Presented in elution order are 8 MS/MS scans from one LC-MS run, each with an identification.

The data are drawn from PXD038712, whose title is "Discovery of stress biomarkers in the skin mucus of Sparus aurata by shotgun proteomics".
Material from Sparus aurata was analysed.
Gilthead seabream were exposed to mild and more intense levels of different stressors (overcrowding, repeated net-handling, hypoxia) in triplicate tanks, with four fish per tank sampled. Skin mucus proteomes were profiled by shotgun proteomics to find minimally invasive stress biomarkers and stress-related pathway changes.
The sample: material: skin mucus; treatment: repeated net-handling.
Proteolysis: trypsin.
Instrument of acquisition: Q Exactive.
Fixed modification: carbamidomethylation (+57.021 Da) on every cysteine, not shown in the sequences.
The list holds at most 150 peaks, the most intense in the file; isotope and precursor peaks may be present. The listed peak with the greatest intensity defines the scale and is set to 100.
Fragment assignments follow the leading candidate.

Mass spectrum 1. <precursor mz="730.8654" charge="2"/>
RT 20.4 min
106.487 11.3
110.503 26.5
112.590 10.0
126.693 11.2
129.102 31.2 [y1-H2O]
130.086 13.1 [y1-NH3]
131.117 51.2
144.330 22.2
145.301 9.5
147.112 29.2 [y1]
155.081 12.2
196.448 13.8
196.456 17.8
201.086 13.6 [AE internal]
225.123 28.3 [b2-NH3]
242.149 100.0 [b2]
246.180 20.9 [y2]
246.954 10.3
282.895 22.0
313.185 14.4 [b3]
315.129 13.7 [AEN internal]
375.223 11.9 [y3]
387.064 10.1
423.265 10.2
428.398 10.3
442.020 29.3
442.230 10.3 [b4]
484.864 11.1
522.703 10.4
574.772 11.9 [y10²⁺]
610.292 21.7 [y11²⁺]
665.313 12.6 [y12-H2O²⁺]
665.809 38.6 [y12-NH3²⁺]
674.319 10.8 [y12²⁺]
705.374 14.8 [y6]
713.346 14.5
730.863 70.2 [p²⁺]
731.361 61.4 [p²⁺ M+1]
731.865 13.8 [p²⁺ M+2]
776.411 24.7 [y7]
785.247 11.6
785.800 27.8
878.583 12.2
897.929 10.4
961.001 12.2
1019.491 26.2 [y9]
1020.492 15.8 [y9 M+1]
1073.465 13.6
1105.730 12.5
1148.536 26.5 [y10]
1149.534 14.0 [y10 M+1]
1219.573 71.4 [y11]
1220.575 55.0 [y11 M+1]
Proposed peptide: LQAENEASKDEVK
Reliability: 99%
Monoisotopic mass: 1459.7155 Da | Mass error: +0.5 ppm

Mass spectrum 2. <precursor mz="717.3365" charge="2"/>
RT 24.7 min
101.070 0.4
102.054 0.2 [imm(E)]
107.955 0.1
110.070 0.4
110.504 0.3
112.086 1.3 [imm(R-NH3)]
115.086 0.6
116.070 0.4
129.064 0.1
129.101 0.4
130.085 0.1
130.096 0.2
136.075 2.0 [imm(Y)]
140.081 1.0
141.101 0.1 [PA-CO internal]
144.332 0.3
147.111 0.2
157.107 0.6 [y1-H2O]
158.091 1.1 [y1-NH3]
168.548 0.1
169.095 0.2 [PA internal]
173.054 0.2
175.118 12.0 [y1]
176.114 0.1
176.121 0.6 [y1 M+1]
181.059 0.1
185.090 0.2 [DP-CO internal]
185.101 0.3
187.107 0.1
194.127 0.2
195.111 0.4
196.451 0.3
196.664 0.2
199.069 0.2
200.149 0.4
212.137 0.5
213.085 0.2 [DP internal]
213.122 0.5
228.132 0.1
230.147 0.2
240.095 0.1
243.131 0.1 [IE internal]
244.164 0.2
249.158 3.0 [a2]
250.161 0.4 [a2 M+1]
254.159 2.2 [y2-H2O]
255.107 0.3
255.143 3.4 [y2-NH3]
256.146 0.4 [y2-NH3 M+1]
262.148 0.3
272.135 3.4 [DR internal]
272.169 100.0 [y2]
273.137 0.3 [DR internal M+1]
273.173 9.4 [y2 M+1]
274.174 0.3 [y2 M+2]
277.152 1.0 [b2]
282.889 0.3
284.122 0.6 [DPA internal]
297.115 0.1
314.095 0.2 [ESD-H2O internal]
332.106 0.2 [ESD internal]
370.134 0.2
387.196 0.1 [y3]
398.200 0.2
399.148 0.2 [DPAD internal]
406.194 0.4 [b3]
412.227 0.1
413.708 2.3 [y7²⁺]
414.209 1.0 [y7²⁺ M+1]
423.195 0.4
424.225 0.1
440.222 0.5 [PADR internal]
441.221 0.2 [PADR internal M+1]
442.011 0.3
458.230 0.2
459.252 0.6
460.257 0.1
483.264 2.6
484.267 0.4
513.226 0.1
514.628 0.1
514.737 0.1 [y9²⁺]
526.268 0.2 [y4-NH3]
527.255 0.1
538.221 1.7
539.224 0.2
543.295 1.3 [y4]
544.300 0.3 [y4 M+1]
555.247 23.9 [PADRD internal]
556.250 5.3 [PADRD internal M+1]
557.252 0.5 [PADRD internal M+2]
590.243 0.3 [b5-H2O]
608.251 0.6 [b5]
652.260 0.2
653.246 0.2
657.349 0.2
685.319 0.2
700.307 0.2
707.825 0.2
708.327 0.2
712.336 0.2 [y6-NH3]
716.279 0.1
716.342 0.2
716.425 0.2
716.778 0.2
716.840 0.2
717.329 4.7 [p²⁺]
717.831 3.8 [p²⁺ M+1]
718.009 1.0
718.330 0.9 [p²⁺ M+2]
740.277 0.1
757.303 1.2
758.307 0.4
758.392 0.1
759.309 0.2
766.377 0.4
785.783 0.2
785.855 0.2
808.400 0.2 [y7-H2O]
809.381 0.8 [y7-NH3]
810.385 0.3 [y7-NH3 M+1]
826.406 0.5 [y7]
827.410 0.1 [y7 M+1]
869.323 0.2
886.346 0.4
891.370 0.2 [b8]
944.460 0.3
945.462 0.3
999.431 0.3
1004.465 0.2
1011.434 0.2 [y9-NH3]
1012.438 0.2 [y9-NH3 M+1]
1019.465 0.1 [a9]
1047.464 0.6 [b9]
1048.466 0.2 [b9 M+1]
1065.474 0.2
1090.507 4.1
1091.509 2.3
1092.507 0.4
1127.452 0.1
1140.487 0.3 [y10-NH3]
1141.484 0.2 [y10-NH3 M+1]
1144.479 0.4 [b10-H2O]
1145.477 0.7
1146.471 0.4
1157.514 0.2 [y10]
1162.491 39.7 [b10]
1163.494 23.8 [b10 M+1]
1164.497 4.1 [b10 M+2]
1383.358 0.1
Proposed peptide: YIESDPADRDPR
Reliability: 90%
Monoisotopic mass: 1432.6583 Da | Mass error: +0.1 ppm

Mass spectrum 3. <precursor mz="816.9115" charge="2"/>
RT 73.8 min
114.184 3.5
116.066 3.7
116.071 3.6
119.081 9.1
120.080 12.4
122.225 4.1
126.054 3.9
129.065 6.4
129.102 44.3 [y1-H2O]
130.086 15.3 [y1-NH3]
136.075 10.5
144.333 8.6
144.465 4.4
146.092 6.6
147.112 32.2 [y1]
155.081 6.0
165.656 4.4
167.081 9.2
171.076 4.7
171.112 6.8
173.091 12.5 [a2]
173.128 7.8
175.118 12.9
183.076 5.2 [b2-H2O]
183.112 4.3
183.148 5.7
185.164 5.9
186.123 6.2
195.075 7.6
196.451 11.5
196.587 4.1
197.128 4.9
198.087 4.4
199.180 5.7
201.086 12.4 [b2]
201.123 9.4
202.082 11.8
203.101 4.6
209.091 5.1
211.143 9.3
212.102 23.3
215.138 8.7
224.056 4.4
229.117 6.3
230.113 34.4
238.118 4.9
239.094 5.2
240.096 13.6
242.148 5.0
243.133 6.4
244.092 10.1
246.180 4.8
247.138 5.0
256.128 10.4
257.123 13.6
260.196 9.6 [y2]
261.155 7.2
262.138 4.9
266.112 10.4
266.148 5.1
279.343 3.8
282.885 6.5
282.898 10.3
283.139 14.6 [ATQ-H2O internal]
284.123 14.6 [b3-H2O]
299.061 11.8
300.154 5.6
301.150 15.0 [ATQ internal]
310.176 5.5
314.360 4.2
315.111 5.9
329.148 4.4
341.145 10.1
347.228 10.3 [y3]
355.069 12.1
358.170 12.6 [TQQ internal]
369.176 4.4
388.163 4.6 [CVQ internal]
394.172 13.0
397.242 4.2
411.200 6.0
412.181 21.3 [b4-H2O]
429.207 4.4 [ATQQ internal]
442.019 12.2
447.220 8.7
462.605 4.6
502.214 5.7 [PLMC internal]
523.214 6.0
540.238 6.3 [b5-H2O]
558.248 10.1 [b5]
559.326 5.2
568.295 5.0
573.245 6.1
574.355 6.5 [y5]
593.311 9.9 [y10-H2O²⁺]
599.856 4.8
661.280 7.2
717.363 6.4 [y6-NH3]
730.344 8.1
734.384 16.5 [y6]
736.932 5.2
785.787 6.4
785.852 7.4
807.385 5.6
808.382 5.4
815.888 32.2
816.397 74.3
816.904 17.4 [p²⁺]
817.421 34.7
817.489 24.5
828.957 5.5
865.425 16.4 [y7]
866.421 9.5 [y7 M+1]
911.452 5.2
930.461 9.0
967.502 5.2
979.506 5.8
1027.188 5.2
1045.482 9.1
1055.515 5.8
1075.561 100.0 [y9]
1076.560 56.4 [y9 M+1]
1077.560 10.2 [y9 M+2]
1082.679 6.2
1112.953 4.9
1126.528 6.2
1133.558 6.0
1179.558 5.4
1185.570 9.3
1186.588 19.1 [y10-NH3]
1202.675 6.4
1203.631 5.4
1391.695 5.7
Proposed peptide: EATQQPLMCVQSIK
Reliability: 99%
Monoisotopic mass: 1631.8011 Da | Mass error: +4.5 ppm

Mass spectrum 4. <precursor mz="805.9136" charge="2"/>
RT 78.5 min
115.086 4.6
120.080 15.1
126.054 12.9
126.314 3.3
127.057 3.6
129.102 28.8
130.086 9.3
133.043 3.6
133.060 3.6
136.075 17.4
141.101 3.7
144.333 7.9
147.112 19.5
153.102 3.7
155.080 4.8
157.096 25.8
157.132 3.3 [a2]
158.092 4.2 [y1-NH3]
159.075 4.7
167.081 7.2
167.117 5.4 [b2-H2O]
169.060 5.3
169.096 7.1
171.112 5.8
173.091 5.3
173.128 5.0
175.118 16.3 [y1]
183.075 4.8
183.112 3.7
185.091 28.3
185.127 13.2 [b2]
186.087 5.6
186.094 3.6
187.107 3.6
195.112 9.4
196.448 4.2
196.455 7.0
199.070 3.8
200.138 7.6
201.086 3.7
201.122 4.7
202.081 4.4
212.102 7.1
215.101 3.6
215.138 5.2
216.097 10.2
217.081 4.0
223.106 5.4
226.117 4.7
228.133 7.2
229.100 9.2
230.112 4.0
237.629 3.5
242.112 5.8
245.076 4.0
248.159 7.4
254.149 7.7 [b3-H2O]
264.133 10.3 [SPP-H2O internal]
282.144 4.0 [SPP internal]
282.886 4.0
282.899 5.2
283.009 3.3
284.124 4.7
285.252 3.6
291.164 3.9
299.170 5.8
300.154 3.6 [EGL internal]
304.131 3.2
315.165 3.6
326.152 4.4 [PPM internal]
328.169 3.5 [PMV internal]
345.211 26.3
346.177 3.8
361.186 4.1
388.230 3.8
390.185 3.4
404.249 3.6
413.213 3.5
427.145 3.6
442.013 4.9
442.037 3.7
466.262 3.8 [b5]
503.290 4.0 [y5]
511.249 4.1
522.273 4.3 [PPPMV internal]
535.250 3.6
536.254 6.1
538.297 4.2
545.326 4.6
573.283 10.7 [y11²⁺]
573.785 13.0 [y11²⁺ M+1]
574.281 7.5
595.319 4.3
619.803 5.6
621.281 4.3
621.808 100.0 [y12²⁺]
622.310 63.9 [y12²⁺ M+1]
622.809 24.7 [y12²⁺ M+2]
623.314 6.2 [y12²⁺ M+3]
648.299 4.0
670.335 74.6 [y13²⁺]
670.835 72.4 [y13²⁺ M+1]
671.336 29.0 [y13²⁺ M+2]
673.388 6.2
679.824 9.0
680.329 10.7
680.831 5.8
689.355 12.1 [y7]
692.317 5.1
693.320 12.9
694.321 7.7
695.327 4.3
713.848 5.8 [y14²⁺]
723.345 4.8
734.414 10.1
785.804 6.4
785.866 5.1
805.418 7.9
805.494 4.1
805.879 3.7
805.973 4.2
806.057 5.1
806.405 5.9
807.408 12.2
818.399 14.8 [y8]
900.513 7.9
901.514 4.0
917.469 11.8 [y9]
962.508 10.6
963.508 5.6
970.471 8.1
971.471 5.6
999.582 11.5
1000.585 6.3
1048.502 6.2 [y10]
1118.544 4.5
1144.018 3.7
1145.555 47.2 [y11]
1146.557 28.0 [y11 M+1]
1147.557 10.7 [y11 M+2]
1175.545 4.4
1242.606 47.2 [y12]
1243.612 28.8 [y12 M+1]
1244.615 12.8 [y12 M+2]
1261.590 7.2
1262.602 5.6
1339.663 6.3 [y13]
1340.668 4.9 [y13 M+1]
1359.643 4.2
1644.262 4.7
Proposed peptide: LASPPPMVEGEGLASR
Reliability: 99%
Monoisotopic mass: 1609.8134 Da | Mass error: -0.5 ppm
Probably mixed in: LGQNSIVNIQTVPTK, charge 2, m/z 806.46; its peaks: y1 = 147.112, b2 = 171.112, y2 = 248.159, b3 = 299.170, y3 = 345.211, b4 = 413.213, y5 = 545.326, y6 = 673.388, y8 = 900.513, y9 = 999.582

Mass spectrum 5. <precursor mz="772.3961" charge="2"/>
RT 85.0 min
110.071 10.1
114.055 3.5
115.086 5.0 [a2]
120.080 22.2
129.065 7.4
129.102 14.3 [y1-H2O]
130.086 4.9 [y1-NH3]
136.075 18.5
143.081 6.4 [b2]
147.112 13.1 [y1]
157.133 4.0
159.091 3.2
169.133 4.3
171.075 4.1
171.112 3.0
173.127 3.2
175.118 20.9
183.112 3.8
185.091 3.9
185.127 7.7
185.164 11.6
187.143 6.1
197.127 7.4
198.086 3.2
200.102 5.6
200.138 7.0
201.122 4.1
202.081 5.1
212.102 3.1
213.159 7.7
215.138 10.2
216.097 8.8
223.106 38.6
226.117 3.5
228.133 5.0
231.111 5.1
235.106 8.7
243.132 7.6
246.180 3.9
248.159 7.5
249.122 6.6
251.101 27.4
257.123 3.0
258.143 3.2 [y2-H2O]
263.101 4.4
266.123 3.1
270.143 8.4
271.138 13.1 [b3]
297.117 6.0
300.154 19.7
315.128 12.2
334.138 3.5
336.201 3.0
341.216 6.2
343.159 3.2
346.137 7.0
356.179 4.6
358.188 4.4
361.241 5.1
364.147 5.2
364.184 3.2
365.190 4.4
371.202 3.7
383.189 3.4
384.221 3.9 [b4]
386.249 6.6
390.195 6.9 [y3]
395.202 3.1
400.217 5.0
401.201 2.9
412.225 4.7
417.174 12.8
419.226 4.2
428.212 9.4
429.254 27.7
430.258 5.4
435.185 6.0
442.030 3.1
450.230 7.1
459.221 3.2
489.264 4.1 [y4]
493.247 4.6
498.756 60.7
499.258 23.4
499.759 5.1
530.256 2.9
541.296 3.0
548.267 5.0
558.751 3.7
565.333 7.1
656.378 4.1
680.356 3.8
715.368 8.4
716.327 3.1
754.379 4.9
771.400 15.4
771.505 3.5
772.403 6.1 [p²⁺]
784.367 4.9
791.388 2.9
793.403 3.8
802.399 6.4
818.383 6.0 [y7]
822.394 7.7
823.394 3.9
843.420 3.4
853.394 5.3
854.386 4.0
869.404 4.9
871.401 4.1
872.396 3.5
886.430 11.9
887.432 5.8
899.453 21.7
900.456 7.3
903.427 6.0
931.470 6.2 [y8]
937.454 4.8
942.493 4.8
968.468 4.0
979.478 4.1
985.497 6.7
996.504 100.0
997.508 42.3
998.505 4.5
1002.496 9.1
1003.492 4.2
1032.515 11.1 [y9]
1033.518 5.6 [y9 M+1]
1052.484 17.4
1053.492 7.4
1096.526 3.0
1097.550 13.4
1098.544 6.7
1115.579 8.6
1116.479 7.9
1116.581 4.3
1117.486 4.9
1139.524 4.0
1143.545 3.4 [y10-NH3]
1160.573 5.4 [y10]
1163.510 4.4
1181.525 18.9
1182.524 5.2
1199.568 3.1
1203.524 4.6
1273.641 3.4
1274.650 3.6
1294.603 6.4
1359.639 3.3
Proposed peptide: AAQLQTLEEAVNEK
Reliability: 90%
Competing matches: IADFTPPSPSQIDR 5%
The fragments do not clearly separate these candidates.
Monoisotopic mass: 1542.7890 Da | Mass error: -7.3 ppm
Probably mixed in: SYIEDEQDGFLTK, charge 2, m/z 772.86; its peaks: y2 = 248.159, b2 = 251.101, y3 = 361.241, b3 = 364.184, y5 = 565.333, y6 = 680.356, y8 = 937.454, y9 = 1052.484, y10 = 1181.525, y11 = 1294.603

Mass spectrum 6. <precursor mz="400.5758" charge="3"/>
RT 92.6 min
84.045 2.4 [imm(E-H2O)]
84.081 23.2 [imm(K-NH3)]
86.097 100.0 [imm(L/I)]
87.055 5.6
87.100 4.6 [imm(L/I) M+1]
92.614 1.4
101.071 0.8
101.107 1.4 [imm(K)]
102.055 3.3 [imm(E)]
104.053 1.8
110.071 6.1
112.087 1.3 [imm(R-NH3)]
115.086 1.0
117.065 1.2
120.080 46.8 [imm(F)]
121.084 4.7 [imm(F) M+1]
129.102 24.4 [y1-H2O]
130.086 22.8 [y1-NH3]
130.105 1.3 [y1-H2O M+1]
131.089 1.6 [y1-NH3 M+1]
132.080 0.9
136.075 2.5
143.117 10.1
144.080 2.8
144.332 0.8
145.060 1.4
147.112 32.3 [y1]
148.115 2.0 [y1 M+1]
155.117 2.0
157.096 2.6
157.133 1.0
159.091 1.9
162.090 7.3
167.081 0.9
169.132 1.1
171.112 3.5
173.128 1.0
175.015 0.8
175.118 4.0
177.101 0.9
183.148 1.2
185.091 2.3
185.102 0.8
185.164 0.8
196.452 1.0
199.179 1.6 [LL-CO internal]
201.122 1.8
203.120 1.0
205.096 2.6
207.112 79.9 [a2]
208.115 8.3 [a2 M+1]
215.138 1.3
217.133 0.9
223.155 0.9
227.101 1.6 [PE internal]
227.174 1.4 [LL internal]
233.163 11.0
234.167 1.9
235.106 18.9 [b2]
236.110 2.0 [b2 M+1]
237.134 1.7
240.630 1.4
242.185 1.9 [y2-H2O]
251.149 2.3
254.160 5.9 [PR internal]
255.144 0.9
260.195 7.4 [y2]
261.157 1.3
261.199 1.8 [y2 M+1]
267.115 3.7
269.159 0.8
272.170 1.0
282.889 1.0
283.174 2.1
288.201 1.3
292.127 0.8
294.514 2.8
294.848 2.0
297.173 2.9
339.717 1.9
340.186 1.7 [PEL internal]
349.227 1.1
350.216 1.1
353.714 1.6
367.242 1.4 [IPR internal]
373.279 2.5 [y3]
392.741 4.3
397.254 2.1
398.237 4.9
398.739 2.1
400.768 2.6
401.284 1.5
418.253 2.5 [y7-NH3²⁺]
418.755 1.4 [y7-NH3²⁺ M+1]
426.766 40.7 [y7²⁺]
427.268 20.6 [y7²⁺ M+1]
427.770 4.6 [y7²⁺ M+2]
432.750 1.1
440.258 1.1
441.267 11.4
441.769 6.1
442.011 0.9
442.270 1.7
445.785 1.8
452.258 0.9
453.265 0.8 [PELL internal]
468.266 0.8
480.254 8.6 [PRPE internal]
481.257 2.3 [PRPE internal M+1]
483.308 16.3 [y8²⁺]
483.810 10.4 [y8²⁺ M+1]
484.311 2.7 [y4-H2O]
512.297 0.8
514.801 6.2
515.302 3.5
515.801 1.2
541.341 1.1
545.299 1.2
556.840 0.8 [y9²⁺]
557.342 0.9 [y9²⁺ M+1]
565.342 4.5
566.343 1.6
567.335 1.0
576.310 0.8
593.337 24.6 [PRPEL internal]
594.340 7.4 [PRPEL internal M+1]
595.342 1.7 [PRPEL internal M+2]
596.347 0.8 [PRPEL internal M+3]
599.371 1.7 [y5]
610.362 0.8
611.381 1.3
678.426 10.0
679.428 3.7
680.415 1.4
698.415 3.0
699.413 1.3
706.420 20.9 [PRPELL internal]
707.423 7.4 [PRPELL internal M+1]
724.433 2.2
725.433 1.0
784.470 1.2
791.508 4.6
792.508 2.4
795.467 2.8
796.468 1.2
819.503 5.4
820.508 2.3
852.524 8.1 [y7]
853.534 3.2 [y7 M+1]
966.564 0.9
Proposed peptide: SFIPRPELLK
Reliability: 99%
Monoisotopic mass: 1198.7074 Da | Mass error: -1.5 ppm
Probably mixed in: LFGSPSTLHLK, charge 3, m/z 400.56; its peaks: b2 = 261.157, y3 = 397.254, y5 = 611.381, y6 = 698.415, y7 = 795.467

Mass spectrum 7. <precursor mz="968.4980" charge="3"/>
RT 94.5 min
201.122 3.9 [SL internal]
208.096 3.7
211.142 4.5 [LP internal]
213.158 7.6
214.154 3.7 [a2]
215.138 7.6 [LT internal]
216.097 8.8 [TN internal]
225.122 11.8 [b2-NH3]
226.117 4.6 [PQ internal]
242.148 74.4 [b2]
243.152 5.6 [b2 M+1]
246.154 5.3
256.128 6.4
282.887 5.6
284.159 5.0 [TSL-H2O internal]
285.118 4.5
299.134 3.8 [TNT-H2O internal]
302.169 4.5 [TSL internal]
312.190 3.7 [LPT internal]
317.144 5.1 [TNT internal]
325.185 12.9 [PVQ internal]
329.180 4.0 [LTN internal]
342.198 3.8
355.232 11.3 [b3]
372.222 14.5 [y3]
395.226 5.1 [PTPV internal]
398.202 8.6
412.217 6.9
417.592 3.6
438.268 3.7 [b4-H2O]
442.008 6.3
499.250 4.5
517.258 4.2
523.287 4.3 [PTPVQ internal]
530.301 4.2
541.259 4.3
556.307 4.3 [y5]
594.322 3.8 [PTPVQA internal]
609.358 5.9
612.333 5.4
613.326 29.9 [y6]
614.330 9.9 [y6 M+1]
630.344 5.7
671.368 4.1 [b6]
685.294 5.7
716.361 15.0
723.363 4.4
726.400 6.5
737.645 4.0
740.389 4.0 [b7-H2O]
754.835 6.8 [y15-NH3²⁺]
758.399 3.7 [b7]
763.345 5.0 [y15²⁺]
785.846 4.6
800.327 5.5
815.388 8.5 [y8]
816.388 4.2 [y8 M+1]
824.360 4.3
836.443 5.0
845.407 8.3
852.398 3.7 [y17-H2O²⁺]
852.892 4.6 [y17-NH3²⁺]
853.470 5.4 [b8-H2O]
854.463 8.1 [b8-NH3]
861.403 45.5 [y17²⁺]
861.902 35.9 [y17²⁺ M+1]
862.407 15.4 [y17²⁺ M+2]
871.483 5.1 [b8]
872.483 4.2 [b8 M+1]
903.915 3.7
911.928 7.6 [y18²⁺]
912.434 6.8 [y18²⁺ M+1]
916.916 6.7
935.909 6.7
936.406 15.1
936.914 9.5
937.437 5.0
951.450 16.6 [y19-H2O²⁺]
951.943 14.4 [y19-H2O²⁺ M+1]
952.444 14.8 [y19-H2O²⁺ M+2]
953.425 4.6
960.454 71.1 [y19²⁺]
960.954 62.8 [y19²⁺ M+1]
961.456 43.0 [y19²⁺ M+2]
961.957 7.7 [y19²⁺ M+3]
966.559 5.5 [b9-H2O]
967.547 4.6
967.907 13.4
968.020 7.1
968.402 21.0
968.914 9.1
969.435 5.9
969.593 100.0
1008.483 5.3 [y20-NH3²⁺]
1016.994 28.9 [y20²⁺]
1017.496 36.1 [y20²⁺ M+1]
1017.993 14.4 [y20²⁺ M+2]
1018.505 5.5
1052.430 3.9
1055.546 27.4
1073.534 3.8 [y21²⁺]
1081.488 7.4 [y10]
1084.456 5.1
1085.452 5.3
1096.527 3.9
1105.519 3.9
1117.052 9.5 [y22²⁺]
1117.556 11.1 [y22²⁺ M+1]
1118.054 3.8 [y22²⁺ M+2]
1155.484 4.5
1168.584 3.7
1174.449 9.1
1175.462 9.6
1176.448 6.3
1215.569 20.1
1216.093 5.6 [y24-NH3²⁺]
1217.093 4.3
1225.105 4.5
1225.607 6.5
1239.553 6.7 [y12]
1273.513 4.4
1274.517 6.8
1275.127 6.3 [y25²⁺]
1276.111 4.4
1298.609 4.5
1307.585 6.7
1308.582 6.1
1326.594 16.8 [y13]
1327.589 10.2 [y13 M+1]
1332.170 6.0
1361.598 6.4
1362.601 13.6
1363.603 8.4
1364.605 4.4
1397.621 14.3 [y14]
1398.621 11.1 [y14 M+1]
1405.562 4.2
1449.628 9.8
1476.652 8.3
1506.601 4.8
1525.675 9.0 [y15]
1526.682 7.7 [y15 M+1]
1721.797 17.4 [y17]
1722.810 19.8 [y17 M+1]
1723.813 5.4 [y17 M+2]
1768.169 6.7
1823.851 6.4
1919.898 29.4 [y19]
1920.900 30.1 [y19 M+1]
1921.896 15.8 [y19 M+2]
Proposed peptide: IQLTNTSLLPTPVQASSAEHSDGPSPQK
Reliability: 99%
Monoisotopic mass: 2902.4672 Da | Mass error: +1.7 ppm

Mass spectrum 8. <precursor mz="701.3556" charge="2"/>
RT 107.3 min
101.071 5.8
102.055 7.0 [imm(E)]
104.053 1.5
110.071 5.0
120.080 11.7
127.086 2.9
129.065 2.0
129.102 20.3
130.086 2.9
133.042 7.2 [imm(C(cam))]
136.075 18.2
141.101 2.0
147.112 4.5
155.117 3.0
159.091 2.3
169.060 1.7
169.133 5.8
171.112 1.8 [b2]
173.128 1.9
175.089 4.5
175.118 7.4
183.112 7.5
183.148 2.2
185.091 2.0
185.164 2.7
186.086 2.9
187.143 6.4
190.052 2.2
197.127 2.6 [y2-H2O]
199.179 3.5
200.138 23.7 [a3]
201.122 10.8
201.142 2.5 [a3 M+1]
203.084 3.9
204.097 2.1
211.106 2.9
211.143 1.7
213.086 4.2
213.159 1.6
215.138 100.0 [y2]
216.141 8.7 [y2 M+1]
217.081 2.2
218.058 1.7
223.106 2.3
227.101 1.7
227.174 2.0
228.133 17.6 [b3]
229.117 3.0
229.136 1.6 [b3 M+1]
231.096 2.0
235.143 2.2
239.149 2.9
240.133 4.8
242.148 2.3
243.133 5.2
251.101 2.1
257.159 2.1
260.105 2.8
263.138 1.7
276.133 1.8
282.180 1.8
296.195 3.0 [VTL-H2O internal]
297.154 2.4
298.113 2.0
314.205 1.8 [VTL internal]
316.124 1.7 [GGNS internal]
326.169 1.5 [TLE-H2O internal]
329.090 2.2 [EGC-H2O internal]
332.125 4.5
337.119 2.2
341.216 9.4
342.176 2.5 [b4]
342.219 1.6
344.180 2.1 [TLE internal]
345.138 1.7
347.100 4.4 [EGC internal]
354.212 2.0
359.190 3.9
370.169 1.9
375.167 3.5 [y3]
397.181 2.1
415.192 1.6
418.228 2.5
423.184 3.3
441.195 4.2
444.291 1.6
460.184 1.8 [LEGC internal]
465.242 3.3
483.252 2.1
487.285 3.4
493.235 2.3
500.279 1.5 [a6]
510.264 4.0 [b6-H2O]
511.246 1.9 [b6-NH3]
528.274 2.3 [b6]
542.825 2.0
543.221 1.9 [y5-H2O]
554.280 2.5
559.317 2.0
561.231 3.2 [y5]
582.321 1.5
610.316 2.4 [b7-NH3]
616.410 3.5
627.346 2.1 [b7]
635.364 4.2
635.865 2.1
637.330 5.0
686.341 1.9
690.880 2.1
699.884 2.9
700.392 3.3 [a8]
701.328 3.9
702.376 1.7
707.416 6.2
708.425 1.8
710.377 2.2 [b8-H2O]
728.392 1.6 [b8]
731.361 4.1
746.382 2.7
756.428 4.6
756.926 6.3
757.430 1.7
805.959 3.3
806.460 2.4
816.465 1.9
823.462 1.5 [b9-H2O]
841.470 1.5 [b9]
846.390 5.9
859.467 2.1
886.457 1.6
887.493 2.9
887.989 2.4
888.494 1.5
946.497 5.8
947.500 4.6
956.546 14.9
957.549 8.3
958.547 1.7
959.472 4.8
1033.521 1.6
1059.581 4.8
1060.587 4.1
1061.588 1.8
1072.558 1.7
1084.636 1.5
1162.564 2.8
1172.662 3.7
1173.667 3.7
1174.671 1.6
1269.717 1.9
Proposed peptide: LGGNSVVTLEGCPV
Reliability: 99%
Monoisotopic mass: 1400.6970 Da | Mass error: -0.2 ppm
Probably mixed in: NILLSLMQKPDK, charge 2, m/z 700.40; its peaks: y1 = 147.112, b3 = 341.216, y3 = 359.190, y4 = 487.285, y6 = 746.382, y7 = 859.467, y8 = 946.497, y9 = 1059.581, y10 = 1172.662